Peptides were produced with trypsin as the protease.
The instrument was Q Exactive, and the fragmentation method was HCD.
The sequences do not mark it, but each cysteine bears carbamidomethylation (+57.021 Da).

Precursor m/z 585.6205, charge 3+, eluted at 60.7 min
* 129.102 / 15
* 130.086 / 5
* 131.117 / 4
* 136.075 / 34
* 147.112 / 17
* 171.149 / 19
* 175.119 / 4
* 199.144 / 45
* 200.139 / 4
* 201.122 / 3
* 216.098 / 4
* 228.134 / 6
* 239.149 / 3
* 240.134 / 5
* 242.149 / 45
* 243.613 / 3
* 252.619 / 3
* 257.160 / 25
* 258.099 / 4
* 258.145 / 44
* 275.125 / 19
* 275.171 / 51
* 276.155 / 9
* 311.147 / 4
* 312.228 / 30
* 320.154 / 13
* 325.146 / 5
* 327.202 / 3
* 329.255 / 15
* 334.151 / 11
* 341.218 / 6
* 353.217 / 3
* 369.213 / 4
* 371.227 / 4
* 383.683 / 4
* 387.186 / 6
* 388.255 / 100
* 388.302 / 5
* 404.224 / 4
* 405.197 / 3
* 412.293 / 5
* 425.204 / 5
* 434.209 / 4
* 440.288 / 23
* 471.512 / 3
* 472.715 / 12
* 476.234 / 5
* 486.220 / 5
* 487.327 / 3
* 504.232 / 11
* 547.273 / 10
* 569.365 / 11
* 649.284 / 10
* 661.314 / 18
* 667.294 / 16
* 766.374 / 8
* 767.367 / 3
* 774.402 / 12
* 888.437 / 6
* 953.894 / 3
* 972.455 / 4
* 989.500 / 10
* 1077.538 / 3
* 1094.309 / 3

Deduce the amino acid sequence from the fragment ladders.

The precursor ion (m/z 585.6205, charge 3+) has a neutral mass of 1753.840 Da.

For the y series, read from the C-terminus and start from water plus a proton (19.018):
y1 147.112: +128.094 = K
y2 276.155: +129.043 = E
y3 405.197: +129.042 = E
y4 476.234: +71.037 = A
y5 547.273: +71.039 = A
y6 661.314: +114.041 = N
y7 774.402: +113.088 = L/I
y8 888.437: +114.035 = N
Remaining mass between the last y ion and MH+: 866.41 = an unassigned stretch

b series (read from the N-terminus; start 1.007, a proton):
b2 275.125: +274.118 = possibly H + H
b4 504.232: +229.107 = a gap that may be Q + T (this step gives no order)
b5 667.294: +163.062 = Y

Joining the ladders at b 667.294 and y 888.437: 200.12 = a gap that may be L/I + S, or T + V (this step gives no order)

Sequence with mass gaps: (274.118 Da)(229.107 Da)Y(200.12 Da)NLNAAEEK. Each L may be isoleucine.

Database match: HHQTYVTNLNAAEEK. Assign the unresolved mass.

Gap 274.118 -> HH (274.118)
Gap 229.107 -> QT (229.106)
Gap 200.12 -> VT (200.116)
Total: 1753.838 Da calculated, 1753.840 Da from the precursor.

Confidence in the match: high, 99%
Annotated peaks: 129.10 = y1-H2O; 130.09 = y1-NH3; 136.08 = immonium Y; 147.11 = y1; 243.61 = b4-H2O^2; 252.62 = b4^2; 258.15 = y2-H2O; 275.13 = b2; 276.16 = y2; 325.15 = b5-H2O^2; 334.15 = b5^2; 383.68 = b6^2; 387.19 = y3-H2O; 405.20 = y3; 425.20 = b7-H2O^2; 434.21 = b7^2; 476.23 = y4; 486.22 = b4-H2O; 504.23 = b4; 547.27 = y5; 649.28 = b5-H2O; 661.31 = y6; 667.29 = b5; 774.40 = y7; 888.44 = y8; 972.46 = y9-NH3